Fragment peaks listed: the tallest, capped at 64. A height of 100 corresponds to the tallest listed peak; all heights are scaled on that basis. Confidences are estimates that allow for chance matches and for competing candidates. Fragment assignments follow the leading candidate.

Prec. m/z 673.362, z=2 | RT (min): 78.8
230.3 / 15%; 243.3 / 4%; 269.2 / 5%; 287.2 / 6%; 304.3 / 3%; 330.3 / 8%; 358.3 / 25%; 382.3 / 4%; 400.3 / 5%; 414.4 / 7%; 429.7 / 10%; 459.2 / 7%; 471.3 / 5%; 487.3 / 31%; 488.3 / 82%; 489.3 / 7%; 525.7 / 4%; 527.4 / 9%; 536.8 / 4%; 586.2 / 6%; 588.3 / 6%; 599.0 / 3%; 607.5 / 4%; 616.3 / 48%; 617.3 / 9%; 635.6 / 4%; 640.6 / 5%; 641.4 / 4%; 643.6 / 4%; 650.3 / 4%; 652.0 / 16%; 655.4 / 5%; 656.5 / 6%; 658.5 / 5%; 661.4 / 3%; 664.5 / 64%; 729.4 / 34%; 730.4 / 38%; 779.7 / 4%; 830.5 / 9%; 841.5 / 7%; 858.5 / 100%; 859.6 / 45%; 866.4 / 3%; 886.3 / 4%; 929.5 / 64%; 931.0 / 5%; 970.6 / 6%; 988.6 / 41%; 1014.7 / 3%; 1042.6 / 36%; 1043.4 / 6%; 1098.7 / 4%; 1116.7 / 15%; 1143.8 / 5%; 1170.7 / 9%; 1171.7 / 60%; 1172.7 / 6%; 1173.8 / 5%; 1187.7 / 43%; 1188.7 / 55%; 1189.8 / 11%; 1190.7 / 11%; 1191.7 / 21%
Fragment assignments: 304.3 y2 +ER, 488.3 y4 +AL, 617.3 y5 +E, 730.4 y6 +L, 988.6 y8 +EE, 358.3 b1 +[+229.1629]-Q, 487.3 b2 +E, 616.3 b3 +E, 729.4 b4 +L, 858.5 b5 +E, 929.5 b6 +A, 1042.6 b7 +L, 1171.7 b8 +E, 287.2 y2-NH3, 400.3 y3-NH3, 471.3 y4-NH3, 970.6 y8-H2O, 330.3 a1, 459.2 a2, 588.3 a3, 830.5 a5, 664.5 parent-H2O++, 489.3 y4 isotope, 1043.4 b7 isotope, 1172.7 b8 isotope
Plausible peptides: {"[+229.1629]-QEELEALER": "99%"}
Elemental formula: C54[13C]4H97N14[15N]O21
Calculated monoisotopic mass: 1344.7088 Da
Explained intensity: 65%
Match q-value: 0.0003
Protein match: Calcineurin subunit B (PAPYR_6923, A0ABQ8UJF0)
Position in protein: 10-18
Observed mass: 1344.709 Da
Stretches of unproven order: none

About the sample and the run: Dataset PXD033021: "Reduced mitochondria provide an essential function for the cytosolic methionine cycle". The sample originates from Paratrimastix pyriformis. Experimental condition: material: cells; tmt channels: differential centrifugation subcellular fractions (LOPIT). The protease here was trypsin. Acquired on Orbitrap Fusion with CID. The fragment scans are low resolution (about ±0.5 m/z).